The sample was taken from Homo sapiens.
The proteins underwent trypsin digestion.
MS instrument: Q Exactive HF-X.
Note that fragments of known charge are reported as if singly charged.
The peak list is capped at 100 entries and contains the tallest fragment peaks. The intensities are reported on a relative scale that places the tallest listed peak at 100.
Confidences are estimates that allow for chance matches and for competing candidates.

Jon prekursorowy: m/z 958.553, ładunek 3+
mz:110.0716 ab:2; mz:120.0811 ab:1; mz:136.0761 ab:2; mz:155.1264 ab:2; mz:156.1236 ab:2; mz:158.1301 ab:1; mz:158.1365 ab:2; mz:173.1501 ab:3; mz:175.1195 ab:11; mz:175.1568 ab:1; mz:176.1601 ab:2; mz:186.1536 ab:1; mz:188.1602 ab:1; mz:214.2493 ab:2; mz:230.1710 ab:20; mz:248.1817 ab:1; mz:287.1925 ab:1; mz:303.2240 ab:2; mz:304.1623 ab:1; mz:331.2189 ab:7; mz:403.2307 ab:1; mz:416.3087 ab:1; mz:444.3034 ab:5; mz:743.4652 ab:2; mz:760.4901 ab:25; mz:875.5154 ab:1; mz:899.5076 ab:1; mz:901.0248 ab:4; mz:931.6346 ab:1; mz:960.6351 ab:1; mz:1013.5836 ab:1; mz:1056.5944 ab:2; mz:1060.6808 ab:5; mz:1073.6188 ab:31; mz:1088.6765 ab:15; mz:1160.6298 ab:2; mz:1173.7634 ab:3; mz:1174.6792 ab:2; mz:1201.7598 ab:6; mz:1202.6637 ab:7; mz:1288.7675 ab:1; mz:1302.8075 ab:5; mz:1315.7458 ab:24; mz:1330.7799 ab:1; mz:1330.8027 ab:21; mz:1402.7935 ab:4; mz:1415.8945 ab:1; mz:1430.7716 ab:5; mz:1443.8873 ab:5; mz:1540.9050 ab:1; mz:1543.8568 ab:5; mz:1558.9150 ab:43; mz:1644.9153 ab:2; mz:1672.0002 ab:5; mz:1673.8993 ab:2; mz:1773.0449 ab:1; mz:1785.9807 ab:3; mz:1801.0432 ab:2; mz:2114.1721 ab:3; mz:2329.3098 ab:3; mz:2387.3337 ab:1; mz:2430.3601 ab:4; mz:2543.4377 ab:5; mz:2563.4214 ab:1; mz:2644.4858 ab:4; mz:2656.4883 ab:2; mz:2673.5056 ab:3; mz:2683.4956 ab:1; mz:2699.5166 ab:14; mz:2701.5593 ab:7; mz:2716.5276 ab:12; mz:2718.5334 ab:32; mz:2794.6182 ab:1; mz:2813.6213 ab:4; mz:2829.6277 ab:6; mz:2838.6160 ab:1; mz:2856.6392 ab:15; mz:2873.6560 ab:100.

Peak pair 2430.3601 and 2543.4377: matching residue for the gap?
The step is 113.0776; leucine or isoleucine (L/I) has residue mass 113.0841 and matches it.

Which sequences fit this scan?
(+229.16)-TLTGK(+229.16)EIEIDIEPTDK(+229.16)VER
Est. probability: 0.99

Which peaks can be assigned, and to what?
parent 2873.66
b10 1558.92
y7 1073.62
y4 760.49
y9 1315.75
b8 1330.80
intact tag 230.17
b6 1088.68
y1 175.12
b1 331.22
y8 1202.66
b7 1201.76
y10 1430.77
b11 1672.00
y11 1543.86
b9 1443.89
y18 2543.44
b2 444.30
a8 1302.81
a6 1060.68
b12^2+ 901.02
y17 2430.36
a7 1173.76
y13 1785.98
b15 2114.17
y16 2329.31
a1 303.22
y4-NH3 743.47
b12 1801.04
y7-NH3 1056.59
int(PTDK(+229.16)VE) 899.51
a12 1773.04
a2 416.31
b10-H2O 1540.91
y3 403.23
a9 1415.89
y5 875.52
y2 304.16